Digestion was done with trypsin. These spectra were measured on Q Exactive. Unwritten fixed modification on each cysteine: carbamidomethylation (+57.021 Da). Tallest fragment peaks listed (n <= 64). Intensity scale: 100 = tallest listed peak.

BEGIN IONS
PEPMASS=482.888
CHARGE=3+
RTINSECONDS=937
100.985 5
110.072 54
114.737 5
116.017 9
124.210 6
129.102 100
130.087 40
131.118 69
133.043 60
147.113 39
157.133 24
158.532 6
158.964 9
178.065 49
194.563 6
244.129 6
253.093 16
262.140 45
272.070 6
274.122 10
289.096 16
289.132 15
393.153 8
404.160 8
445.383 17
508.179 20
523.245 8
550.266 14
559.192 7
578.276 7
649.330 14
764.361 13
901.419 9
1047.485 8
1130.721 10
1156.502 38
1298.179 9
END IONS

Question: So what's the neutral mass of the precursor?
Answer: The m/z less the proton mass (1.00728), all multiplied by 3, is 1445.642 Da.

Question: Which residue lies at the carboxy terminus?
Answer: K = lysine.

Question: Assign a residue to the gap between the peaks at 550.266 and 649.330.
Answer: A gap of 99.064 fits valine (V), residue mass 99.068.

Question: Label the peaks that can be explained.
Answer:
m/z 110.072: imm. H
m/z 129.102: y1-18
m/z 130.087: y1-17
m/z 133.043: imm. C(cam)
m/z 147.113: y1
m/z 244.129: y2-18
m/z 262.140: y2
m/z 274.122: b2
m/z 404.160: internal CKD
m/z 523.245: y9^2
m/z 550.266: y4
m/z 649.330: y5
m/z 764.361: y6
m/z 901.419: y7
m/z 1156.502: y10-17

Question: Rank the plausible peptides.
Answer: LCQGSHDVCKDK
How sure: 99%
Runners-up: -

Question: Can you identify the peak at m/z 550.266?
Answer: Identity of m/z 550.266: y4 - the last 4 residues (CKDK), charge 1+.